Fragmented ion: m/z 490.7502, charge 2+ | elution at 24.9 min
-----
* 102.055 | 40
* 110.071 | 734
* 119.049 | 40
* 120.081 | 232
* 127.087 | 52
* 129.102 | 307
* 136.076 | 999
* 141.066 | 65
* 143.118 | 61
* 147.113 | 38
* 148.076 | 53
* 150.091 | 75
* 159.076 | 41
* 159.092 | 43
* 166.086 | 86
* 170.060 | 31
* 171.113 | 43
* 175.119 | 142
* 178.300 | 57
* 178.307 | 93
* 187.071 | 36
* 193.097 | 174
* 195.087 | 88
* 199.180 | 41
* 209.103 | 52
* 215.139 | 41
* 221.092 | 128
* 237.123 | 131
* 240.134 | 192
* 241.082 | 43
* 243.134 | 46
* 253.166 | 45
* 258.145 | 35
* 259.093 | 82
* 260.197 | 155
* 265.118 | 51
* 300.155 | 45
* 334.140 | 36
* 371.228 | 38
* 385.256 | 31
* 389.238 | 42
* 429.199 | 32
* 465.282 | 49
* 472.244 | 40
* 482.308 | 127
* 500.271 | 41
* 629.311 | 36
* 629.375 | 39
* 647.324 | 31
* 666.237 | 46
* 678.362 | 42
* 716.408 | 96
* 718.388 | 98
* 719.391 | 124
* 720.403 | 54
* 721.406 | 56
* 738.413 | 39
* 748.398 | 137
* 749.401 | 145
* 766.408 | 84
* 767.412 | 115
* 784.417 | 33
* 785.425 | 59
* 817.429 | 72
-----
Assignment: YGLEEEKL, 99%
Modifications: none; Molecular formula: C44H69N9O16; Neutral mass: 979.486 Da
Fragment assignments:
mz,ion
136.076,immonium Y
193.097,a2
260.197,y2
221.092,b2
817.429,y7
300.155,internal GLE
389.238,y3
500.271,y4-H2O
102.055,immonium E
371.228,y3-H2O
629.311,y5-H2O
429.199,internal GLEE
647.324,y5

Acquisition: Derived from Scylla paramamosain. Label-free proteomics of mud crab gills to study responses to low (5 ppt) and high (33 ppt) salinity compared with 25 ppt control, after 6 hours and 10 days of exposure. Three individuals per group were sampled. Protease: trypsin. Recorded with HCD fragmentation (instrument: Orbitrap Fusion Lumos).